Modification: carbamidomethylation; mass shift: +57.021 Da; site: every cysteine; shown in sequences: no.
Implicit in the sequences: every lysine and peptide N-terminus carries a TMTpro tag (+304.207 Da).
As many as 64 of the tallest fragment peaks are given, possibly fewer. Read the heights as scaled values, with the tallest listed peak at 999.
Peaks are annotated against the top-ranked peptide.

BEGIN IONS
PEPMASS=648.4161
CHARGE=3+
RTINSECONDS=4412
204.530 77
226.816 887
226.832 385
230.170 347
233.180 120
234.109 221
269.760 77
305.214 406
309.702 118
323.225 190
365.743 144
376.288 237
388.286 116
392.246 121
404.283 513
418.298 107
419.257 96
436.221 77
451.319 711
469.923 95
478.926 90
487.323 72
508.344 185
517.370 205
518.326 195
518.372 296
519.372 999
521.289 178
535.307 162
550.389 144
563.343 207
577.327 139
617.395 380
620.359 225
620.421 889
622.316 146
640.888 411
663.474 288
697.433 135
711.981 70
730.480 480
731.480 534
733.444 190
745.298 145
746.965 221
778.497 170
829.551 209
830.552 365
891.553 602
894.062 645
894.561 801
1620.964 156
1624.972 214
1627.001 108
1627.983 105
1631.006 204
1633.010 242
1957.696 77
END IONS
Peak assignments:
- 305.214: intact tag
- 392.246: b(1)
- 451.319: y(1)
- 521.289: b(2)
- 550.389: y(2)
- 620.359: b(3)
- 640.888: b(6)^2
- 663.474: y(3)
- 697.433: b(7)^2
- 711.981: y(7)^2
- 733.444: b(4)
- 746.965: b(8)^2
- 778.497: y(4)
Proposed peptide: SEVLKDLVK
Match probability: 99%
Theoretical neutral mass: 1942.2284 Da
Mass error: -1.0 ppm
Intensity explained: 21%
Bond coverage: 8 of 8
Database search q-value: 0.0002
Source protein: tRNA modification GTPase MnmE (mnmE, Q6MGL5)

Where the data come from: Organism(s): Bdellovibrio bacteriovorus HD100. The sample was digested using trypsin. Recorded on Orbitrap Fusion Lumos.